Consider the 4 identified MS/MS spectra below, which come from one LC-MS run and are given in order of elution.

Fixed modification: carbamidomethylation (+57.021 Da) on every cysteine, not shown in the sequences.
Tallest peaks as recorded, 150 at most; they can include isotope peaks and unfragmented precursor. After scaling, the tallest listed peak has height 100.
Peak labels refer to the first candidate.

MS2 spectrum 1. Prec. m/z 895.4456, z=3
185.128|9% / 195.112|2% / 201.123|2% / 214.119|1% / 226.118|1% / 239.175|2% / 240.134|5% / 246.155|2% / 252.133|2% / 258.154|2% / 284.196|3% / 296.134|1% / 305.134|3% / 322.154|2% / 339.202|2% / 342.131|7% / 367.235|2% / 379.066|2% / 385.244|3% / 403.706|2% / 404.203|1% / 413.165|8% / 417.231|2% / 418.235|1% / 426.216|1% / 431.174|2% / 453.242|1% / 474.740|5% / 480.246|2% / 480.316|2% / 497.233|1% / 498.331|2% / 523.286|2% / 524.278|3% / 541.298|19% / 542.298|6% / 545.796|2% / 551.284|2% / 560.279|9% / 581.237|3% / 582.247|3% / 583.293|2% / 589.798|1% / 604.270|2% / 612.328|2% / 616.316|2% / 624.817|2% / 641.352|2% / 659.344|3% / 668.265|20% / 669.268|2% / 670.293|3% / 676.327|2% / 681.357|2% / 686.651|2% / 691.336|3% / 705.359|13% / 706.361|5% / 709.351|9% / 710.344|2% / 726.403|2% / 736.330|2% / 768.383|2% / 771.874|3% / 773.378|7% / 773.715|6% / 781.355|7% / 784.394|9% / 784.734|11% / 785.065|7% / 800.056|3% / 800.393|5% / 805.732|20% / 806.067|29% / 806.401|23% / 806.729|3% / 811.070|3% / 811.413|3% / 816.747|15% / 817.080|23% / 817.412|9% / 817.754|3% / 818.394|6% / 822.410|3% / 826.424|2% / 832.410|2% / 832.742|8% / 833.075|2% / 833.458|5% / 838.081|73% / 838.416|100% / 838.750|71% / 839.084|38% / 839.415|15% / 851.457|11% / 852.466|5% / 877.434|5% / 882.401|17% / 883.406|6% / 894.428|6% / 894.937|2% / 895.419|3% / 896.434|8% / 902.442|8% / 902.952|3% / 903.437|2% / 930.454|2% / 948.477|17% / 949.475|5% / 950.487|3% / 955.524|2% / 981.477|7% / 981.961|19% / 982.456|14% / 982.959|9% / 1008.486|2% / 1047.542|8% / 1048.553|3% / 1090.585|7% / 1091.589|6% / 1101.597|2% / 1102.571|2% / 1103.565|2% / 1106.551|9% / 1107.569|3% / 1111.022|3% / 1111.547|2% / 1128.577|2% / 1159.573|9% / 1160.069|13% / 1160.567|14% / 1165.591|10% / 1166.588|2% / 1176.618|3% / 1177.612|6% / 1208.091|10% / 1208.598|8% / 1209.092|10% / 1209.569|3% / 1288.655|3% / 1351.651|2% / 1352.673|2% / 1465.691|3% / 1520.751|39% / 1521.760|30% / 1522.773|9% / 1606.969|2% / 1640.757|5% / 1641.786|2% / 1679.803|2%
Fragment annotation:
- y6, 705.359
- y7 +K, 833.458
- y7²⁺, 417.231
- y8 +D, 948.477
- y8²⁺, 474.740
- y10 +SA, 1106.551
- y13 +SSA, 1351.651
- y13²⁺, 676.327
- y14 +N, 1465.691
- y16²⁺ +AV, 818.394
- y18²⁺ +PA, 902.442
- y20²⁺ +SA, 981.477
- y23²⁺ +STA, 1111.022
- y24²⁺ +P, 1159.573
- y25²⁺ +P, 1208.091
- y25³⁺, 805.732
- y26³⁺ +P, 838.081
- b6, 551.284
- y8-H2O, 930.454
- y9-CH4SO, 955.524
- y20-CH4SO²⁺, 949.475
- y21-NH3²⁺, 1008.486
- b3-H2O, 252.133
- b13-H2O, 1102.571
- b22-NH3²⁺, 981.961
- a6, 523.286
- internal-APA, 240.134
- internal-PAAV, 339.202
- internal-PAAVN, 453.242
- internal-PPPST, 480.246
- y6 isotope, 706.361
- y25³⁺ isotope, 806.067
- y25³⁺ 2nd isotope, 806.401
- y25³⁺ 3rd isotope, 806.729
- y26³⁺ isotope, 838.416
- y26³⁺ 2nd isotope, 838.750
- y26³⁺ 3rd isotope, 839.084
- b22-NH3²⁺ isotope, 982.456
- b22-NH3²⁺ 2nd isotope, 982.959
- b13-H2O isotope, 1103.565
- y24²⁺ isotope, 1160.069
- y24²⁺ 2nd isotope, 1160.567
- y25²⁺ isotope, 1208.598
- y25²⁺ 2nd isotope, 1209.092
Likeliest peptide: ATPPPSTASAPAAVNSSASADKPLSNM[Oxidation]K (90%)
Precursor error: +1.0 ppm | Backbone bonds with an ion: 14 of 27 | Species: Homo sapiens | Order taken from the database: A1-T2, T7-A8, S9-A10, P11-A12, A13-V14, S16-A18, S19-A20, P23-K28

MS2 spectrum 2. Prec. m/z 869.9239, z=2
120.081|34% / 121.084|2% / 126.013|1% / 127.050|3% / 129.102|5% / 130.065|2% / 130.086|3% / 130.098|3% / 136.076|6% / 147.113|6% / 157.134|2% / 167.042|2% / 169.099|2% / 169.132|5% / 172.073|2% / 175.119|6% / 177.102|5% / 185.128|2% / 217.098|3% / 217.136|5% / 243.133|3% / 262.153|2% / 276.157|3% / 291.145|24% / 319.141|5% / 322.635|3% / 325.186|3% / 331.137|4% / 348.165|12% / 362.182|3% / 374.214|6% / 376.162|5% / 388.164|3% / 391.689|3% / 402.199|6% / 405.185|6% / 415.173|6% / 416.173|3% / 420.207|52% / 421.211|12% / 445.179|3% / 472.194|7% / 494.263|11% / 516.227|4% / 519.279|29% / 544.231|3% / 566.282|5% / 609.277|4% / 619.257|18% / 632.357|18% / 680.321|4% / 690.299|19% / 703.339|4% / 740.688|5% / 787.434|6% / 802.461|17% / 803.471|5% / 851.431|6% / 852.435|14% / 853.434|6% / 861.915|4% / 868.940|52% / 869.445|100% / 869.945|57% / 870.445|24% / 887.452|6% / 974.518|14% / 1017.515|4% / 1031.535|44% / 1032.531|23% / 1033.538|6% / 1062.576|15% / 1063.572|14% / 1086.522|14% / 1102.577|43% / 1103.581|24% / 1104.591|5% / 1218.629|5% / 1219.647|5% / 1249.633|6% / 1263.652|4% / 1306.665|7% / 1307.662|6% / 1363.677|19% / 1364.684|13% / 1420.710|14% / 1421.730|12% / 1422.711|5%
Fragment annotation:
- y1 +K, 147.113
- y2 +E, 276.157
- y4 +GS, 420.207
- y5 +V, 519.279
- y6 +L, 632.357
- y8 +GL, 802.461
- y10 +GD, 974.518
- y11 +G, 1031.535
- y12 +A, 1102.577
- y13 +F, 1249.633
- y14 +G, 1306.665
- y15 +G, 1363.677
- y16 +G, 1420.710
- b2 +[Carbamyl]-AG, 172.073
- b3 +F, 319.141
- b4 +G, 376.162
- y1-H2O, 129.102
- y1-NH3, 130.086
- y4-H2O, 402.199
- b5-H2O, 415.173
- b6-H2O, 472.194
- b7-H2O, 619.257
- b8-H2O, 690.299
- a3, 291.145
- a4, 348.165
- F immonium, 120.081
- F immonium isotope, 121.084
- b5-H2O isotope, 416.173
- y4 isotope, 421.211
- y8 isotope, 803.471
- y11 isotope, 1032.531
- y11 2nd isotope, 1033.538
- y12 isotope, 1103.581
- y12 2nd isotope, 1104.591
- y14 isotope, 1307.662
- y15 isotope, 1364.684
Likeliest peptide: [Carbamyl]-AGFGGGFAGGDGLLVGSEK (99%)
Precursor error: +0.6 ppm | Backbone bonds with an ion: 14 of 18 | Species: Homo sapiens | Order taken from the database: A1-G2, G10-D11, G12-L13, G16-S17

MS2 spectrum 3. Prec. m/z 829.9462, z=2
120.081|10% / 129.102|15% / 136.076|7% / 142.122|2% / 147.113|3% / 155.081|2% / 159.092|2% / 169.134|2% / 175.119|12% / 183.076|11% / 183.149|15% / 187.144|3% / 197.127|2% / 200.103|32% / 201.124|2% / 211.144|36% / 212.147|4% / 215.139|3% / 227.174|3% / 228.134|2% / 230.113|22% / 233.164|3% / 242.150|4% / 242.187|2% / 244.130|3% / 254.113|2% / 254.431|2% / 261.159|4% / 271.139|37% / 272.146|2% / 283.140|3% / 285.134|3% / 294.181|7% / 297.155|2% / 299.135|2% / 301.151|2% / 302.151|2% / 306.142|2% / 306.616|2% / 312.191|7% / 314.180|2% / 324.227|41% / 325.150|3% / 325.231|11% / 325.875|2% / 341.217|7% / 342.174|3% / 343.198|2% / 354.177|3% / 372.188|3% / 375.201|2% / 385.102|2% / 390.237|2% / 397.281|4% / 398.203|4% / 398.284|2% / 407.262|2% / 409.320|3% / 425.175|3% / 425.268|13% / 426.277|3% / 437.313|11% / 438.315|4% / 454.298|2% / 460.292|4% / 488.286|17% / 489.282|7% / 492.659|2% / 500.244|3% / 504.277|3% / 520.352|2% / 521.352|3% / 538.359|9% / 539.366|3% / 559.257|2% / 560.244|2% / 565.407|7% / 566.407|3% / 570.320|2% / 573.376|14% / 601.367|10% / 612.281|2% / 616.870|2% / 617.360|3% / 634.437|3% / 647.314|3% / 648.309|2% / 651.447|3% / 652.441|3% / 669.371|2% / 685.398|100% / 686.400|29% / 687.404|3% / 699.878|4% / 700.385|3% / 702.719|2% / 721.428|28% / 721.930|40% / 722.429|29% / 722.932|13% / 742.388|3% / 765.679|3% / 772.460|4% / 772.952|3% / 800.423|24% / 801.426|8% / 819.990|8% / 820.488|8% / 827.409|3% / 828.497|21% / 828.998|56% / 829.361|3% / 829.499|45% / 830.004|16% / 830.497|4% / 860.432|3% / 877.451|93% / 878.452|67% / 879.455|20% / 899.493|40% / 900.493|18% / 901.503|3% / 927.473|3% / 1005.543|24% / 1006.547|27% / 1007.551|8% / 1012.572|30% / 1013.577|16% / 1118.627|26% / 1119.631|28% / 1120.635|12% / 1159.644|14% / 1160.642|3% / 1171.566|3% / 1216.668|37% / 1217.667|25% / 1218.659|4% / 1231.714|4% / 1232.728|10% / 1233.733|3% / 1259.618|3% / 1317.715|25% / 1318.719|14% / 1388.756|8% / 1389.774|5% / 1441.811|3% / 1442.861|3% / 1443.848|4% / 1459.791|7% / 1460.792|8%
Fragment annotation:
- y1 +R, 175.119
- y4 +SNL, 489.282
- y6 +PV, 685.398
- y7 +D, 800.423
- y8 +V, 899.493
- y9 +I, 1012.572
- y10 +F, 1159.644
- y11 +G, 1216.668
- y12 +T, 1317.715
- y13 +A, 1388.756
- y14 +A, 1459.791
- b2 +AQ, 200.103
- b3 +A, 271.139
- b4 +A, 342.174
- b6 +TG, 500.244
- b7 +F, 647.314
- b2-NH3, 183.076
- b3-NH3, 254.113
- b4-NH3, 325.150
- b8-H2O, 742.388
- a4, 314.180
- internal-ATG, 230.113
- internal-AAT, 244.130
- internal-VSN-H2O, 283.140
- internal-VSN, 301.151
- internal-TGF, 306.142
- internal-QAAT, 372.188
- internal-PVSN, 398.203
- F immonium, 120.081
- y6 isotope, 686.400
- y6 2nd isotope, 687.404
- y7 isotope, 801.426
- y8 isotope, 900.493
- y8 2nd isotope, 901.503
- y9 isotope, 1013.577
- y10 isotope, 1160.642
- y11 isotope, 1217.667
- y12 isotope, 1318.719
- y14 isotope, 1460.792
Likeliest peptide: AQAATGFIVDPVSNLR (99%)
Precursor error: -0.6 ppm | Backbone bonds with an ion: 11 of 15 | Species: Homo sapiens | Order taken from the database: A1-Q2, P11-V12, S13-L15
Probably mixed in: LTPLILKPFGNSISR (2+), giving b2 215.139, b3 312.191, b5 538.359, b6 651.447, y8 877.451, y9 1005.543, y10 1118.627, y11 1231.714

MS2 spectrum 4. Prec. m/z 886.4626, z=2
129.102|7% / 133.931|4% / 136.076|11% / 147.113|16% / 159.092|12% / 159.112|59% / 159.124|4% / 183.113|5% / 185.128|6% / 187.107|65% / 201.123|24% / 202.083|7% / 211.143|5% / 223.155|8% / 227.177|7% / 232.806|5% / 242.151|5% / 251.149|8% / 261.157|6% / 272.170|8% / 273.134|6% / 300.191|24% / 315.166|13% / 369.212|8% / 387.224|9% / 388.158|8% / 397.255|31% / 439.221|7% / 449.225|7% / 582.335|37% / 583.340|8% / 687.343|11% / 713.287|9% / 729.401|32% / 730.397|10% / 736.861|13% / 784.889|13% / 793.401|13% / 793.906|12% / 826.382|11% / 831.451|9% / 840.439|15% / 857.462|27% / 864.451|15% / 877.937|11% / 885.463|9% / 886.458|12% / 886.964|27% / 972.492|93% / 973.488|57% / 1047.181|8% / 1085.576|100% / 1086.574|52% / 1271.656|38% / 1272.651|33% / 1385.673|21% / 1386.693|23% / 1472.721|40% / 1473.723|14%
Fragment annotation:
- y1 +K, 147.113
- y3 +HI, 397.255
- y5 +GQ, 582.335
- y6 +F, 729.401
- y7 +Q, 857.462
- y8 +D, 972.492
- y9 +I, 1085.576
- y10 +W, 1271.656
- y12 +SN, 1472.721
- y12²⁺, 736.861
- y13²⁺ +L, 793.401
- b2 +SV, 187.107
- b3 +L, 300.191
- b4 +S, 387.224
- b6 +NW, 687.343
- y1-H2O, 129.102
- y7-NH3, 840.439
- y13-NH3²⁺, 784.889
- b4-H2O, 369.212
- a2, 159.112
- precursor-NH3²⁺, 877.937
- precursor²⁺, 886.458
- internal-LS-H2O, 183.113
- internal-LS, 201.123
- internal-SN, 202.083
- internal-HI-CO, 223.155
- internal-HI, 251.149
- internal-LSN, 315.166
- internal-SNW, 388.158
- W immonium, 159.092
- y5 isotope, 583.340
- y13²⁺ isotope, 793.906
- y8 isotope, 973.488
- y9 isotope, 1086.574
- y10 isotope, 1272.651
- y12 isotope, 1473.723
Likeliest peptide: SVLSNWIDQFGQHIK (99%)
Precursor error: +3.0 ppm | Backbone bonds with an ion: 11 of 14 | Species: Homo sapiens | Order taken from the database: S1-V2, G11-Q12, H13-I14

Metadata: Derived from Homo sapiens. Recorded for this sample: method: label-free. Fragmentation = HCD.